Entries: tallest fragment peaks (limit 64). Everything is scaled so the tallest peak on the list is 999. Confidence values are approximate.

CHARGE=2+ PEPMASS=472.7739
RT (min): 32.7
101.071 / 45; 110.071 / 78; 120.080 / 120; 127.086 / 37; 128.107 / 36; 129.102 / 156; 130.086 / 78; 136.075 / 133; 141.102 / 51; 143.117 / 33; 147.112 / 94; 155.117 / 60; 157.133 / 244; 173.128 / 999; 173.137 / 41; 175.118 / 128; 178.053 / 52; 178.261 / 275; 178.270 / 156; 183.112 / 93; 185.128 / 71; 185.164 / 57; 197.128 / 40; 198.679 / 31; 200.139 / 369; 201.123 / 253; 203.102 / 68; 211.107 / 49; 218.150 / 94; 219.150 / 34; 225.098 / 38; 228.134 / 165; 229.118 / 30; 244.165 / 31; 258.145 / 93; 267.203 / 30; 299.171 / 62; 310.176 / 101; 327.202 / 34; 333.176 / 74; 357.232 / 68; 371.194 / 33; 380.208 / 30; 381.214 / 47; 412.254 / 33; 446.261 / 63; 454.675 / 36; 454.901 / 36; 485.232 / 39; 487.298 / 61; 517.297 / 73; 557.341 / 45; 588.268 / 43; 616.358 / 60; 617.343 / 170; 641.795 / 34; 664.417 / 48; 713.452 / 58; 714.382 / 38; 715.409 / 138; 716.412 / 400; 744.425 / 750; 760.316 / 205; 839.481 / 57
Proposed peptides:
* TVGAVALDAK (0.99)
Monoisotopic mass: 943.5338 Da | Error: -0.6 ppm | Share of listed intensity explained: 48% | Protein: Isoaspartyl peptidase/L-asparaginase (ASRGL1, A0A096NDC5) | Termini: one end was not made by the enzyme | Order taken from the database: T1-V2, A4-V5
Ions assigned:
y1: 147.11
y2: 218.15
y3: 333.18
y4: 446.26
y5: 517.30
y8: 744.43
b2: 201.12
b3: 258.15
y1-18: 129.10
y1-17: 130.09
y2-18: 200.14
b2-18: 183.11
a2: 173.13
internal-VGA: 228.13
internal-GAVA: 299.17
internal-VGAV: 327.20
internal-ALDA: 371.19

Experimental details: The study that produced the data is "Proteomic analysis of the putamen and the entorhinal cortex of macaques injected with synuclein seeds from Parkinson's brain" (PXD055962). Recorded for this sample: organism: Papio (baboon). Digestion: trypsin. These are HCD spectra acquired on Orbitrap Fusion Lumos.